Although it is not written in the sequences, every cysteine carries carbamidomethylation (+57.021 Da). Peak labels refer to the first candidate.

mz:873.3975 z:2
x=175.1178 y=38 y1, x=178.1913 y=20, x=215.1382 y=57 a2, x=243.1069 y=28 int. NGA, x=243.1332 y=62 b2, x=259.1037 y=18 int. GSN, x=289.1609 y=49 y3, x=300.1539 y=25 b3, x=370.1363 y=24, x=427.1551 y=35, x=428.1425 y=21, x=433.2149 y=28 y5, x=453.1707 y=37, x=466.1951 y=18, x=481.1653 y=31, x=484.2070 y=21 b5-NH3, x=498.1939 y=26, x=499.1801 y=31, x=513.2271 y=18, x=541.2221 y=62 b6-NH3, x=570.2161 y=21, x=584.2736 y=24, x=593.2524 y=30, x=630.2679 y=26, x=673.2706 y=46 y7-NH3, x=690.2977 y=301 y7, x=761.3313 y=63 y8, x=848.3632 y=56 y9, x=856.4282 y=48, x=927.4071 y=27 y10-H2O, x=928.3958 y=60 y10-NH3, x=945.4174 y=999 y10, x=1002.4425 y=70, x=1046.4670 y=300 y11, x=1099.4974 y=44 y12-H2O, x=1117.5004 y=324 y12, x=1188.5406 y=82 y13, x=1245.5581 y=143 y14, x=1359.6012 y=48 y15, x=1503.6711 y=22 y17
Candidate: IEGSNGAATPSAPCGSGGR
How sure: 0.99
Calculated monoisotopic mass: 1744.7799 Da
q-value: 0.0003
Neutral mass: 1744.780 Da
Residues whose order the peaks leave open: I1-E2, P13-C14, G15-S16

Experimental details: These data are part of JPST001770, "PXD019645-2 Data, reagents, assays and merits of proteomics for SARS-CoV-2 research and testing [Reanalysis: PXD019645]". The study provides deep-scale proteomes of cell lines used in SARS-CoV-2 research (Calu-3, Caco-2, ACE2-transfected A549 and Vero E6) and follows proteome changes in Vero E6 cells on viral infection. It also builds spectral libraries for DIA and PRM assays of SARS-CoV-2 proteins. Digestion protease: trypsin. Instrument: Orbitrap Fusion Lumos.